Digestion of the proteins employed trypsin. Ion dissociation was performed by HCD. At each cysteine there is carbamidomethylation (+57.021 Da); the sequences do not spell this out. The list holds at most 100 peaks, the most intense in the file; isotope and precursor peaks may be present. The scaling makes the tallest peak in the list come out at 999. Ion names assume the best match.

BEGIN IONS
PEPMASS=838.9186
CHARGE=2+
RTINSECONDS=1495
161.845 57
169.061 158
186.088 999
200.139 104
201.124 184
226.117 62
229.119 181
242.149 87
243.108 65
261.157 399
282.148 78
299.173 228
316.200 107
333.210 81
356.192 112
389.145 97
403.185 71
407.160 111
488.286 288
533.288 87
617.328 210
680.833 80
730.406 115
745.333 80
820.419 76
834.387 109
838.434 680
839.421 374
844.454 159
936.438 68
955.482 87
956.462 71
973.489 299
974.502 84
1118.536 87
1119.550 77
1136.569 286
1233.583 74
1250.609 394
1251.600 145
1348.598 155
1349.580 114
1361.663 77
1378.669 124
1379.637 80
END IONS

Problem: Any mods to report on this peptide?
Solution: No modification to report.

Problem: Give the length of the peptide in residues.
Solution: It has 14 residues.

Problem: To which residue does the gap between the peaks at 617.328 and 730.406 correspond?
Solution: Subtraction gives 113.078, which matches the residue mass of leucine or isoleucine (L/I) (113.084).

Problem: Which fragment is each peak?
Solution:
- 261.16: y2 +NK
- 488.29: y4 +NI
- 617.33: y5 +E
- 730.41: y6 +I
- 844.45: y7 +N
- 973.49: y8 +E
- 1136.57: y9 +Y
- 1250.61: y10 +N
- 1378.67: y11 +Q
- 186.09: b2 +AN
- 299.17: b3 +I
- 955.48: y8-H2O
- 956.46: y8-NH3
- 1118.54: y9-H2O
- 1233.58: y10-NH3
- 680.83: y11-H2O^2
- 169.06: b2-NH3
- 282.15: b3-NH3
- 242.15: int(IQ)
- 243.11: int(QN)
- 356.19: int(NIQ)
- 389.15: int(NYE-H2O)
- 407.16: int(NYE)

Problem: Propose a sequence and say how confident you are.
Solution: ANIQNYENIENINK
P(correct): 0.99

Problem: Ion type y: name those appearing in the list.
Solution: y2, y4, y5, y6, y7, y8, y9, y10 and y11.